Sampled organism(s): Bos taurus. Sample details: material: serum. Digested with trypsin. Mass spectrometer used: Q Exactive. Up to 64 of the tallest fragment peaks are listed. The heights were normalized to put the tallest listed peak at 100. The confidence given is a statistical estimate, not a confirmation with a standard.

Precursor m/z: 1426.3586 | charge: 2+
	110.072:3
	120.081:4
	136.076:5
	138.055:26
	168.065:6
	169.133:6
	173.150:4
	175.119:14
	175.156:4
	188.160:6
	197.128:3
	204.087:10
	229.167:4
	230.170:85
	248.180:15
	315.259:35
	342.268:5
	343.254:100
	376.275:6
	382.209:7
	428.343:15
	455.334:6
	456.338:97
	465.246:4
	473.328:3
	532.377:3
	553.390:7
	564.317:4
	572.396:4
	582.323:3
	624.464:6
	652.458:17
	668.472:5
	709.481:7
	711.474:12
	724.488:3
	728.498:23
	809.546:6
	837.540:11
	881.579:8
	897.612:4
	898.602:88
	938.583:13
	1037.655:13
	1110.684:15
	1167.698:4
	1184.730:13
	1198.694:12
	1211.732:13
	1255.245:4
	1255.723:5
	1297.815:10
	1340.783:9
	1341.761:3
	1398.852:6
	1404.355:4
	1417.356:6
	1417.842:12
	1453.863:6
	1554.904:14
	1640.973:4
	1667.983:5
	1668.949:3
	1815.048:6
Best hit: [TMT6plex]-LLPVGQTVFITIETPDGIPVK[TMT6plex]R - 0.99
Modifications: a TMT 6/10/11-plex tag on the N-terminus and a TMT 6/10/11-plex tag on K21; Chemical formula: C127[13C]8H225N29[15N]2O35; Calculated mass: 2850.6988 Da; Error: +1.3 ppm; Explained intensity: 84%; Backbone bonds with an ion: 18 of 21; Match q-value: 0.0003; Protein's organism: Bos taurus; Order taken from the database: P15-D16, G17-I18, P19-V20
Peak assignments: 343.254 is b1; 456.338 is b2; 898.602 is y6; 230.170 is cleaved tag; 315.259 is a1; 728.498 is y4; 652.458 is b4; 1110.684 is y8; 428.343 is a2; 1554.904 is y12; 175.119 is y1; 1211.732 is y9; 1037.655 is b8; 938.583 is b7; 1184.730 is b9; 711.474 is y4-NH3; 1417.842 is precursor-NH3 2+; 1198.694 is y20 2+; 837.540 is b6; 1297.815 is b10; 1340.783 is y10; 881.579 is y6-NH3; 709.481 is b5; 553.390 is b3; 382.209 is internal PVGQ; 1453.863 is y11; 624.464 is a4; 1417.356 is precursor-H2O 2+; 169.133 is internal PV-CO; 1815.048 is y14; 809.546 is a6; 1398.852 is b11; 1667.983 is y13; 120.081 is imm(F); 1255.245 is y21 2+; 1167.698 is b9-NH3; 1640.973 is b13; 582.323 is internal PVGQTV; 532.377 is y2; 197.128 is internal PV